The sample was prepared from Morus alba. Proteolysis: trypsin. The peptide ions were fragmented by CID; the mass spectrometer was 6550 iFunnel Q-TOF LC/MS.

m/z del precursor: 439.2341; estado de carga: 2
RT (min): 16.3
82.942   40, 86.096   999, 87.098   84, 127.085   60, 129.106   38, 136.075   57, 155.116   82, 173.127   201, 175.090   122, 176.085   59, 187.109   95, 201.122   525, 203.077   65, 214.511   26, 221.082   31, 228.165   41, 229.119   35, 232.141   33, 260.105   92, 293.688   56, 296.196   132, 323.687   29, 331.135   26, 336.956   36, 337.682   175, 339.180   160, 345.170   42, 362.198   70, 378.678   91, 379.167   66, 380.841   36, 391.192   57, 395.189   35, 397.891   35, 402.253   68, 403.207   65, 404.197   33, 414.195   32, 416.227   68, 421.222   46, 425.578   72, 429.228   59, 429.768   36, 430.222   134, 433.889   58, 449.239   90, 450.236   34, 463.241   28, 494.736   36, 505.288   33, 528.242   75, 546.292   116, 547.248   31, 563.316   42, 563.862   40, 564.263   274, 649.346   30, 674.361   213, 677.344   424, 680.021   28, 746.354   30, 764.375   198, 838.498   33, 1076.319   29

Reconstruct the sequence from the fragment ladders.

A neutral mass of 876.454 Da follows from the precursor at m/z 439.2341 with charge 2+.

y series from the C-terminal end, starting value H2O + H+ (19.018):
y? 362.198: +343.180 = a gap, not read here
y? 449.239: +87.041 = S
y? 564.263: +115.024 = D
y? 677.344: +113.081 = L/I
y? 764.375: +87.031 = S
From: last y ion; to: whole peptide (MH+); difference: 113.09 = L/I

From the N-terminus, the b series, with one proton (1.007) as its origin:
b2 201.122: +200.115 = a gap that fits L/I + S, or T + V (order open)
b4 429.228: +228.106 = a gap that fits D + L/I, or E + V, or M + P (order open)

So far the sequence reads LSLDS{343.180}, with masses in place of the unread parts. L is written for L/I.

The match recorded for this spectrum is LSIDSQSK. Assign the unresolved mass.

Gap 343.180 -> QSK (343.186)
The whole peptide comes to 876.455 Da, against 876.454 measured.

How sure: very strong
Fragment matches:
86.096: L/I immonium
87.098: L/I immonium isotope
173.127: a2
201.122: b2
229.119: internal ID
296.196: b3-H2O
339.180: y6^2
345.170: y3-NH3
362.198: y3
429.228: b4
430.222: precursor-H2O^2
449.239: y4
564.263: y5
677.344: y6
746.354: y7-H2O
764.375: y7